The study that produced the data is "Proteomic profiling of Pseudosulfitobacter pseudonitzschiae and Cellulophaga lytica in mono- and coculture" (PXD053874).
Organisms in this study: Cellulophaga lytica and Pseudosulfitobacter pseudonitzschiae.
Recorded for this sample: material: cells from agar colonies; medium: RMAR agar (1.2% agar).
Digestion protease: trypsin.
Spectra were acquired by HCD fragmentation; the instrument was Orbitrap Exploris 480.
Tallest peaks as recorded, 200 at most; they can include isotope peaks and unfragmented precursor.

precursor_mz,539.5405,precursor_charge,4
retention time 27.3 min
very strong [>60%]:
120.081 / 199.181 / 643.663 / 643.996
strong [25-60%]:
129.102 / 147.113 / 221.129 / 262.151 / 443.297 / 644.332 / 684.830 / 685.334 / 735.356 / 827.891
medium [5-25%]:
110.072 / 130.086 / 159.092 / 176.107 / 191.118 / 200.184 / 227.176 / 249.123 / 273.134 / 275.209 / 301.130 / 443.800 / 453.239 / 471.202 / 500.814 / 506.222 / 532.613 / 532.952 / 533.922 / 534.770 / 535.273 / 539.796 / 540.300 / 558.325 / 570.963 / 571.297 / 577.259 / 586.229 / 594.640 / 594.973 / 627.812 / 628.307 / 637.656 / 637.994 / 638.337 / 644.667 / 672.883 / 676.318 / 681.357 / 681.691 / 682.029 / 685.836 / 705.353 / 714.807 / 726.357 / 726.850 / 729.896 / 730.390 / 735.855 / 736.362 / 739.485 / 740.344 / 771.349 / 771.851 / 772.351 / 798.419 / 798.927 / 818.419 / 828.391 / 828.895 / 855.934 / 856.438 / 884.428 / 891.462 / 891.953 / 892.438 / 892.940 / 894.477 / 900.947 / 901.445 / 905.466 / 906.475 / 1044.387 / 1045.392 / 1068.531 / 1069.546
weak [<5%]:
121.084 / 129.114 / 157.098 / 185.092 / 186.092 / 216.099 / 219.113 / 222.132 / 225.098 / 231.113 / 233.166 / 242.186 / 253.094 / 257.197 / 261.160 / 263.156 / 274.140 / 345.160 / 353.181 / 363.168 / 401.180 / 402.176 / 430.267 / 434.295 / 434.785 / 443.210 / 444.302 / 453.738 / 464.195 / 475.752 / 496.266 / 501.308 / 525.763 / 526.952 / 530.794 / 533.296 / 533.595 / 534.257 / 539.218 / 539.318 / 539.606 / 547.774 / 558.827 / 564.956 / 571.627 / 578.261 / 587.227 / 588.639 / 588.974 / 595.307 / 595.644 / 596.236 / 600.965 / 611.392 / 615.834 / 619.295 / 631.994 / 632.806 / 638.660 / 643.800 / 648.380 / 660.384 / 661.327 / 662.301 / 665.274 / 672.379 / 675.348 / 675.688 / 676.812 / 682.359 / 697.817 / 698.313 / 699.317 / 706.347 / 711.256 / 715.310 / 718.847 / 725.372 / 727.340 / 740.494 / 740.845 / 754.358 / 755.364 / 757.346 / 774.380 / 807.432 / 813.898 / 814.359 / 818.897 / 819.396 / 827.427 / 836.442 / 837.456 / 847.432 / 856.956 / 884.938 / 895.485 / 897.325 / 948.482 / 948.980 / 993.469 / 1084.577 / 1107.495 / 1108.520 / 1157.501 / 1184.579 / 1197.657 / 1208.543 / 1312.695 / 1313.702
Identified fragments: imm. H 110.072, imm. F 120.081, imm. F iso1 121.084, y1-H2O 129.102, imm. R 129.114, y1-NH3 130.086, y1 147.113, int FA-CO 191.118, a2 199.181, a2 iso1 200.184, int FA 219.113, int DH-CO 225.098, b2 227.176, int IF-CO 233.166, int IK 242.186, int DH 253.094, y2-H2O 257.197, int IF 261.160, y2 275.209, int DER 401.180, y7-H2O²⁺ 434.295, y7-NH3²⁺ 434.785, y7²⁺ 443.297, y7²⁺ iso1 443.800, y7²⁺ iso2 444.302, int FADH 471.202, y8²⁺ 500.814, y13³⁺ 532.613, y13³⁺ iso1 532.952, y9²⁺ 558.325, y9²⁺ iso1 558.827, y14³⁺ 570.963, y14³⁺ iso1 571.297, y14³⁺ iso2 571.627, y15³⁺ 594.640, y15³⁺ iso1 594.973, y15³⁺ iso2 595.307, y15³⁺ iso3 595.644, y10²⁺ 615.834, y16³⁺ 643.663, y16³⁺ iso1 643.996, y16³⁺ iso2 644.332, y16³⁺ iso3 644.667, y11²⁺ 672.379, y11²⁺ iso1 672.883, y17³⁺ 681.357, y17³⁺ iso1 681.691, y17³⁺ iso2 682.029, y17³⁺ iso3 682.359, y12²⁺ 729.896, y13²⁺ 798.419, y13²⁺ iso1 798.927, b14-H2O²⁺ 818.897, b14-H2O²⁺ iso1 819.396, b14²⁺ 827.891, b14²⁺ iso1 828.391, b14²⁺ iso2 828.895, y14-NH3²⁺ 847.432, y14²⁺ 855.934, y14²⁺ iso1 856.438, b15²⁺ 884.428, y15²⁺ 891.462
Possible identities:
  IIFADHDIDDDERVLIKK - 99%
Modifications: none
Calculated monoisotopic mass: 2154.1321 Da
Precursor error: +0.4 ppm
Matched intensity: 48%
Backbone bonds with an ion: 15 of 17
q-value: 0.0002
Source protein: Co-chaperone DjlA N-terminal domain-containing protein (Celly_1748, F0RBF0)
Protein's organism: Cellulophaga lytica
Another precursor seems to contribute: FTNWYSLKAEDSR (3+, m/z 539.60): b2 249.123, y2 262.151, b3 363.168, y4 506.222, y5 577.259, y6 705.353, y8 905.466, y9 1068.531